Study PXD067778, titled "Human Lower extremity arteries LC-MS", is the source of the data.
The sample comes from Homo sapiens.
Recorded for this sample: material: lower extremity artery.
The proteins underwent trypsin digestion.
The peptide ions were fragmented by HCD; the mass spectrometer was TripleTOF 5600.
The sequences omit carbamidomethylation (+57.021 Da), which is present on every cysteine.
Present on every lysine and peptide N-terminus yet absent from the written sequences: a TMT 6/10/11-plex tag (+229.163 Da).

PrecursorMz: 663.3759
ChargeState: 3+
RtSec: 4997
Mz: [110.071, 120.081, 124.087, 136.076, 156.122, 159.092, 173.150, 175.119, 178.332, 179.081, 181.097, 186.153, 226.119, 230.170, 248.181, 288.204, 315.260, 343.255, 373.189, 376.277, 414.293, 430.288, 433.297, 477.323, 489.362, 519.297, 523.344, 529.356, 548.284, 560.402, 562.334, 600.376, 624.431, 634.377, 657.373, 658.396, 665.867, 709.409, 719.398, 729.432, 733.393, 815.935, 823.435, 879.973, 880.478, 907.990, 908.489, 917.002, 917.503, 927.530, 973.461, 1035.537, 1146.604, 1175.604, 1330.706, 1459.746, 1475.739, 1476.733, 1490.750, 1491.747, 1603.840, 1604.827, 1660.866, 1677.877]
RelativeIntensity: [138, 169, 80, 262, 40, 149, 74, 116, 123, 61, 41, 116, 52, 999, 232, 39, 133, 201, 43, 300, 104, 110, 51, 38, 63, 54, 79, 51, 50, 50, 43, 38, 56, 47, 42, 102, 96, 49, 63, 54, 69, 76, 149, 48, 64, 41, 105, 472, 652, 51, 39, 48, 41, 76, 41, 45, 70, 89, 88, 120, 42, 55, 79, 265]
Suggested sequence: LSVEALNSLTGEFK plus a sodium ion in place of a proton (+21.982 Da), site not determined, probability 0.90
Protein match: Creatine kinase M-type (CKM, P06732)
Organism: Homo sapiens
What each peak is:
120.08	imm F
230.17	intact tag
315.26	a1
343.26	b1
376.28	y1
430.29	b2
523.34	y2
529.36	b3
657.37	precursor-H2O³⁺
658.40	b4
665.87	y10²⁺
729.43	b5
823.44	y13²⁺
927.53	y6-H2O
1146.60	y8
1330.71	y10
1459.75	y11